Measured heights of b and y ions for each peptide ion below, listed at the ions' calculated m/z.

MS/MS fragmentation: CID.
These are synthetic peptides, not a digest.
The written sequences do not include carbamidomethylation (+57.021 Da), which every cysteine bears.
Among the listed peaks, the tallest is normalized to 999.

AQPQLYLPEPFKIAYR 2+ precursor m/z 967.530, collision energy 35
409.2194  10 y3
522.3035  10 y4
538.2984  20 b5
701.3617  50 b6
755.4268  10 y12++
797.4669  20 y6
814.4457  90 b7
867.9825  999 y14++
894.5196  70 y7
932.0118  10 y15++
1120.6150  549 y9
1233.6990  180 y10
1396.7623  140 y11
1509.8464  40 y12
1525.8413  10 b13
1734.9578  30 y14

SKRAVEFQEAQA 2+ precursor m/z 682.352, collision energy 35
218.1135  20 y2
289.1506  20 y3
372.2354  30 b3
418.1932  20 y4
443.2725  20 b4
473.7589  40 b8++
538.2802  70 b9++
542.3409  130 b5
546.2518  30 y5
573.7988  160 b10++
574.7884  100 y10++
637.8280  999 b11++
638.8359  20 y11++
671.3835  80 b6
693.3203  20 y6
818.4519  120 b7
822.3629  20 y7
946.5105  150 b8
1075.5531  160 b9
1146.5902  260 b10
1148.5695  40 y10

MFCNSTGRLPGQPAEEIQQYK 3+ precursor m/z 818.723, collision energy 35
279.1162  70 b2
283.6503  60 y4++
310.1761  30 y2
404.7136  20 y6++
438.2347  40 y3
439.1468  90 b3
469.2349  30 y7++
477.6996  40 b8++
534.2417  80 b9++
553.1898  639 b4
566.2933  130 y4
582.7681  60 b10++
611.2788  30 b11++
617.3091  50 y10++
640.2218  110 b5
645.8199  30 y11++
675.3081  999 b12++
679.3774  140 y5
694.3463  739 y12++
723.8345  150 b13++
741.2695  130 b6
750.8883  180 y13++
759.3530  110 b14++
798.2909  100 b7
808.4199  90 y6
828.9388  40 y14++
857.4496  280 y15++
888.3956  70 b16++
907.9734  210 y16++
937.4625  180 y7
944.9377  60 b17++
951.4894  260 y17++
954.3920  110 b8
1008.4996  400 y8
1067.4761  410 b9
1072.9962  70 b19++
1088.5262  480 y19++
1105.5524  879 y9
1154.5280  110 b20++
1162.0604  30 y20++
1164.5288  30 b10
1221.5503  50 b11
1233.6110  40 y10
1290.6324  40 y11
1349.6089  260 b12
1387.6852  90 y12

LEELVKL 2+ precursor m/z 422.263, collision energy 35
132.1019  130 y1
243.1339  549 b2
260.1969  170 y2
356.7156  180 b6++
359.2653  110 y3
365.7209  50 y6++
372.1765  160 b3
472.3493  140 y4
485.2606  100 b4
584.3290  420 b5
601.3920  999 y5
712.4240  300 b6
730.4345  120 y6

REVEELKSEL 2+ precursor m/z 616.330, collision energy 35
286.1510  68 b2
295.1814  57 y5++
348.1765  68 y3
378.6980  11 b6++
385.2194  57 b3
424.2240  45 y7++
442.7455  79 b7++
476.2715  204 y4
486.2614  352 b8++
514.2620  216 b4
538.2795  23 y9++
550.7828  840 b9++
589.3555  261 y5
643.3046  511 b5
718.3981  45 y6
756.3887  999 b6
847.4407  11 y7
884.4836  919 b7
946.5092  23 y8
971.5156  68 b8